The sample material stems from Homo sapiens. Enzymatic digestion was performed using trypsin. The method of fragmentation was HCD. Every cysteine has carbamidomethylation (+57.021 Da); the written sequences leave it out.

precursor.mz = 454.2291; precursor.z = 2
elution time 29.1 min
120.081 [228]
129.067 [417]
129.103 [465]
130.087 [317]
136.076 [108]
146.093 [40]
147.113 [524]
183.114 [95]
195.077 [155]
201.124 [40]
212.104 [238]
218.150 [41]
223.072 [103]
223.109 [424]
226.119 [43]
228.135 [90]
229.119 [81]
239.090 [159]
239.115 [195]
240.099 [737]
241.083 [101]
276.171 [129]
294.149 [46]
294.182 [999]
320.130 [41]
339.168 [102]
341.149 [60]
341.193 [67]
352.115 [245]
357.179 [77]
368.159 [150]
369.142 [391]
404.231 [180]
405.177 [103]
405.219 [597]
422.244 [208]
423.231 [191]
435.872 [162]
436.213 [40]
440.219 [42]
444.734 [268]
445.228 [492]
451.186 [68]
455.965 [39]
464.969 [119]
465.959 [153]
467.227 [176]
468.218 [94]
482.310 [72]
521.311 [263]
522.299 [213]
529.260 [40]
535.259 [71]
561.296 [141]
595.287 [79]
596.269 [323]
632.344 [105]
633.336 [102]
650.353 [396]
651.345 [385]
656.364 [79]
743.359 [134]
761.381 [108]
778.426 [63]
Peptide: QQEVQFK with an M+1 precursor
Probability correct: 0.75
Next best: Q(+0.98)QEVQFK (confidence 0.10); another sequence or form (confidence 0.15)
Protein: Calcium-binding and coiled-coil domain-containing protein 2 (CALCOCO2, Q13137) | Residues: 88-94 | Organism: Homo sapiens | Observed mass: 906.444 Da (M+1 peak)
Identified fragments (top candidate):
ion	m/z
y2	294.182
b2-NH3	240.099
y3-NH3	405.219
y1	147.113
p-NH3²⁺	445.228
y1-H2O	129.103
y5	650.353
b3-NH3	369.142
b5-NH3	596.269
y1-NH3	130.087
p-H2O²⁺	444.734
y4	521.311
imm(F)	120.081
y3	422.244
b2-H2O	239.115
y3-H2O	404.231
b4-H2O	467.227
b3-H2O	368.159
y2-H2O	276.171
y6-NH3	761.381
y5-H2O	632.344
QEV-H2O internal	339.168
VQ internal	228.135
EV internal	229.119
b5-H2O	595.287
QEV internal	357.179
EV-CO internal	201.124